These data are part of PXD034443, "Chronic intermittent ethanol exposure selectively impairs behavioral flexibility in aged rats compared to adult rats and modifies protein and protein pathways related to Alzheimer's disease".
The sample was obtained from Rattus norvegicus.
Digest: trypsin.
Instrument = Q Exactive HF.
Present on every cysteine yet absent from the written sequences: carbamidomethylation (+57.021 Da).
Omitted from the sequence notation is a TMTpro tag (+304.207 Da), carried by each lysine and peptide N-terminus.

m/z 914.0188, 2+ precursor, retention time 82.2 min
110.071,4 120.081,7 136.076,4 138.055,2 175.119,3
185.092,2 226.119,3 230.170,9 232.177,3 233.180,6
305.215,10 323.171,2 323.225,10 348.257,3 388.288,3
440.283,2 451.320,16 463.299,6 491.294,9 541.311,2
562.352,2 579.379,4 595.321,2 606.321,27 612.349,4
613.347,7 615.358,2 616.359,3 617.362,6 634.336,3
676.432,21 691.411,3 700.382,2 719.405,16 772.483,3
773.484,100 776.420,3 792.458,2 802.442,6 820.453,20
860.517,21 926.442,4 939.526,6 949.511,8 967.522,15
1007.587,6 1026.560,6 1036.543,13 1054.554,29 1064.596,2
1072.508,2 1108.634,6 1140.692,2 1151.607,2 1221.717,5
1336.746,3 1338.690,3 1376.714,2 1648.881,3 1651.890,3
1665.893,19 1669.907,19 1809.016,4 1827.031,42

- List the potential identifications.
    WDLTFSPPQK (99%)

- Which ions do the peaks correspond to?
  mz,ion
773.48,y4
1827.03,p
1054.55,b6
606.32,b2
860.52,y5
676.43,y3
820.45,b4
451.32,y1
719.41,b3
967.52,b5
1036.54,b6-H2O
305.22,whole tag
491.29,b1
949.51,b5-H2O
120.08,Imm-F
1108.63,y7
1007.59,y6
1026.56,a6
939.53,a5
802.44,b4-H2O
463.30,a1
1221.72,y8
579.38,y2
1336.75,y9
226.12,internal-PQ
691.41,a3
792.46,a4
323.17,internal-PPQ
562.35,y2-NH3
1151.61,b7
1376.71,b9
185.09,internal-SP

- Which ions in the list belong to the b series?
  b1, b2, b3, b4, b5, b6, b7 and b9.

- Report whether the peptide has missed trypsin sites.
  None.

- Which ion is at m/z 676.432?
  That's y3 at m/z 676.432, in other words the last 3 residues (PQK), charge 1+.